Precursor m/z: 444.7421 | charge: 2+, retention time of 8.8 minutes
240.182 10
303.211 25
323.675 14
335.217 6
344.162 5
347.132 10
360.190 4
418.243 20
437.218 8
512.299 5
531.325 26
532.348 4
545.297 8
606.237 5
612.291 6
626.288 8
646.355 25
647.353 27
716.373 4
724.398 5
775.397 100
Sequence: IEDIDKR
Conf.: almost certain
Other contenders: none
Mods: none
Mass error: -1.8 ppm
Matched intensity: 65%
Protein: Protein translocase subunit SecA (secA, A0A1M5JL05)
Location: 77-83
Organism: Flavobacterium johnsoniae
Explained peaks:
* 303.211 = y2
* 418.243 = y3
* 531.325 = y4
* 646.355 = y5
* 323.675 = y5++
* 775.397 = y6

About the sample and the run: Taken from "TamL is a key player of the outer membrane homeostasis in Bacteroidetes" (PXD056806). The analysed material came from Flavobacterium johnsoniae. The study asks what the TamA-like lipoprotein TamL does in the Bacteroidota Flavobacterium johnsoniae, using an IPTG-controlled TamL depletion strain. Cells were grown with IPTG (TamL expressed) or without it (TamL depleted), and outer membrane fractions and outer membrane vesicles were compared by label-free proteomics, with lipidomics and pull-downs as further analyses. Experimental condition: medium: CYE medium. The protein sample was treated with trypsin for digestion. The instrument in this experiment was timsTOF Pro.